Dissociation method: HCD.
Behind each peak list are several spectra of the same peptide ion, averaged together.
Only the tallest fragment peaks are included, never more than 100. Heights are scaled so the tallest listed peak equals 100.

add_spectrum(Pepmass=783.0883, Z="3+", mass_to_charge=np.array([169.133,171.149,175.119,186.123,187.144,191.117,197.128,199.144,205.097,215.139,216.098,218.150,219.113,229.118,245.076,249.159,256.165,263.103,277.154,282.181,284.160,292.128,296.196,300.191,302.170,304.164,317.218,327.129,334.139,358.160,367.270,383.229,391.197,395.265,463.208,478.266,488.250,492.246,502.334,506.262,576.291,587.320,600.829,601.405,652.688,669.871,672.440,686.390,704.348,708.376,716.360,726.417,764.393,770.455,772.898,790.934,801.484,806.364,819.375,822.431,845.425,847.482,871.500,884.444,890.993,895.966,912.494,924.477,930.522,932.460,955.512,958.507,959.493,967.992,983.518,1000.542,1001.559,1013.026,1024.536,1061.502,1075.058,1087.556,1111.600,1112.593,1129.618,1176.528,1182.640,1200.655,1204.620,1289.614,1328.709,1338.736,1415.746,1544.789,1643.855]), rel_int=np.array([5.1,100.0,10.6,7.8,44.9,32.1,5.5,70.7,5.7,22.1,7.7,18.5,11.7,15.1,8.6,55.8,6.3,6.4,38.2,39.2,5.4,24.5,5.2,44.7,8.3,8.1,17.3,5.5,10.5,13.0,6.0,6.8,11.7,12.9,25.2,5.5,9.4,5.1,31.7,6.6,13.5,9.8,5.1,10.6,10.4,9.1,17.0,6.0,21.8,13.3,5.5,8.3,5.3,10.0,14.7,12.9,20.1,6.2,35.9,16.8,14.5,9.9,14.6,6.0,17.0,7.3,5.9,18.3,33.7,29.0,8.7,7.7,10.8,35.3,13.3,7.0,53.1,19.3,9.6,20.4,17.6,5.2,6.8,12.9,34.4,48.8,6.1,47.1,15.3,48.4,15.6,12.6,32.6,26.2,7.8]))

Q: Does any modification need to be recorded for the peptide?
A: None.

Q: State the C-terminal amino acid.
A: G, that is, glycine.

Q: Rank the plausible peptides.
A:
* VVTLSGFVESQAQAEEAVKVAKG (prob. 99%)

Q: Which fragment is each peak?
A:
- a2, 171.149
- b2, 199.144
- y10, 1001.559
- y12, 1200.655
- internal-TL-CO, 187.144
- b3, 300.191
- b3-H2O, 282.181
- y19 2+, 967.992
- y11, 1129.618
- y9, 930.522
- y14, 1415.746
- y5, 502.334
- y15, 1544.789
- internal-SGF, 292.128
- internal-TL, 215.139
- y8, 801.484
- y18 2+, 924.477
- y21 2+, 1075.058
- y7, 672.440
- y16 2+, 822.431
- y13, 1328.709
- internal-VE, 229.118
- y15 2+, 772.898
- y14 2+, 708.376
- b4-H2O, 395.265
- y11-NH3, 1112.593
- internal-SGFV, 391.197
- y6, 601.405
- y20 2+, 1024.536
- internal-TLS, 302.170
- internal-GFV, 304.164
- y2-H2O, 186.123
- y16, 1643.855
- internal-SQ, 216.098
- y17 2+, 895.966
- y11-H2O, 1111.600
- y12-H2O, 1182.640
- b7-H2O, 686.390
- internal-GF, 205.097
- internal-TL-H2O, 197.128
- internal-TLS-H2O, 284.160
- y12 2+, 600.829